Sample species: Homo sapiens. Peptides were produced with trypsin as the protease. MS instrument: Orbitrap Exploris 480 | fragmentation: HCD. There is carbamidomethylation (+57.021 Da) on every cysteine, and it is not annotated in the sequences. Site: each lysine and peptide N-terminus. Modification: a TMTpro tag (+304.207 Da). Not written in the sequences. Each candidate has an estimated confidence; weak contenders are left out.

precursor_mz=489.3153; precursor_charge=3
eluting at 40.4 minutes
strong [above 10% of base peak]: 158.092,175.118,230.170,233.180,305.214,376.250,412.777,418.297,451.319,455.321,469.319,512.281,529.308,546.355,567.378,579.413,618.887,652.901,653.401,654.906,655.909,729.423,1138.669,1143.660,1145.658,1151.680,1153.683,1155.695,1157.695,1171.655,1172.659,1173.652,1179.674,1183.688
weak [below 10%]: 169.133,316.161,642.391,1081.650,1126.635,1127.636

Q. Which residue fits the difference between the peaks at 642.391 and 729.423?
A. Gap 87.032: serine (S), residue mass 87.032.

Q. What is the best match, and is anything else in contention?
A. KSIPVSAR, near certain

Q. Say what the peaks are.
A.
- y1+, 175.118
- b3++, 469.319
- y5+, 529.308
- y7+, 729.423
- whole tag, 305.214
- b2++, 412.777
- y1-NH3+, 158.092
- b5++, 567.378
- y5-NH3+, 512.281
- y3-NH3+, 316.161
- y6+, 642.391

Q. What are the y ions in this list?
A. y1, y5, y6 and y7.